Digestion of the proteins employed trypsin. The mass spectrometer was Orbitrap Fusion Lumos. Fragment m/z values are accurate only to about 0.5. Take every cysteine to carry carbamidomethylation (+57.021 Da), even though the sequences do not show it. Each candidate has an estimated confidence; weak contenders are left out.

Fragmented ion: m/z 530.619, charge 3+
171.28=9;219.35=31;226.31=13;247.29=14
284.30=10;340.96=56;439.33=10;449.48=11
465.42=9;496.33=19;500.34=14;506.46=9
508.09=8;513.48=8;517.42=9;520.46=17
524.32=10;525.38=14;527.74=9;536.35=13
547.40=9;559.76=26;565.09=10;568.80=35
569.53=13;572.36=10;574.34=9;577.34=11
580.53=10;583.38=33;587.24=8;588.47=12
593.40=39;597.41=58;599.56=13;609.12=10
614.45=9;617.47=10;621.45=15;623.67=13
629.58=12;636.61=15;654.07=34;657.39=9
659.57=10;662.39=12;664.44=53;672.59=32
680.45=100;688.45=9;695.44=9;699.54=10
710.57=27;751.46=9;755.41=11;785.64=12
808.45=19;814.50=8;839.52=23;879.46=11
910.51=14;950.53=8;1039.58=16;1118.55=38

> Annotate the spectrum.
m/z 496.33: y4
m/z 583.38: y5
m/z 680.45: y6
m/z 340.96: y6++
m/z 751.46: y7
m/z 808.45: y8
m/z 879.46: y9
m/z 950.53: y10
m/z 1118.55: y12
m/z 559.76: y12++
m/z 672.59: y14++
m/z 247.29: b2
m/z 569.53: b5
m/z 839.52: b9
m/z 910.51: b10
m/z 662.39: y6-H2O
m/z 699.54: b15-H2O++
m/z 219.35: a2

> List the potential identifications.
FVPKPAAAGAPSSFSR
Confidence: confident

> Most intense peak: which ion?
The ion y6 gives the peak at m/z 680.45; it corresponds to the last 6 residues (PSSFSR), charge 1+.

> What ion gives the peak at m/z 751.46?
m/z 751.46 corresponds to y7, i.e. the last 7 residues (APSSFSR), charge 1+.